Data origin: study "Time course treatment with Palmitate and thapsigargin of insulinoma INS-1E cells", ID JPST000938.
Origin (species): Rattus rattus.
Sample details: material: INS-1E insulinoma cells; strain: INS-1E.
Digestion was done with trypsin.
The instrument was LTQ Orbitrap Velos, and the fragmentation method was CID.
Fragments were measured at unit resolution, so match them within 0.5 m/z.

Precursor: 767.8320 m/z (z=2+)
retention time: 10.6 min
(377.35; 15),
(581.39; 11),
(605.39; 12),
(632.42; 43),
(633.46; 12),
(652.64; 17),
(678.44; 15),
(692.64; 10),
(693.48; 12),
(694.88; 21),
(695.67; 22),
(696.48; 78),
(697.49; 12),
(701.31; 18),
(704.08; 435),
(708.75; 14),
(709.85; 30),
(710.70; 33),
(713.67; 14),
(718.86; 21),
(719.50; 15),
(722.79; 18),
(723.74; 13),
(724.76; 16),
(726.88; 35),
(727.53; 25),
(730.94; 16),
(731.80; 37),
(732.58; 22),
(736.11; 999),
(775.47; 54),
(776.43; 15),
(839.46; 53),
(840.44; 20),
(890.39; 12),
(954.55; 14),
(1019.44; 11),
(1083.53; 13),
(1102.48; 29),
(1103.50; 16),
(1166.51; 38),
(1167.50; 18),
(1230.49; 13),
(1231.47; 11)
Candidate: (itraq8)-M(ox)EDSM(ox)GGC(cam)GVR
Match probability: 90%
Theoretical neutral mass: 1533.6529 Da; Cleavages seen: 1 of 10; Measured neutral mass: 1533.649 Da
Assigned peaks: 696.48 [b(3)], 697.49 [b(3) iso1], 839.46 [y(8)], 840.44 [y(8) iso1]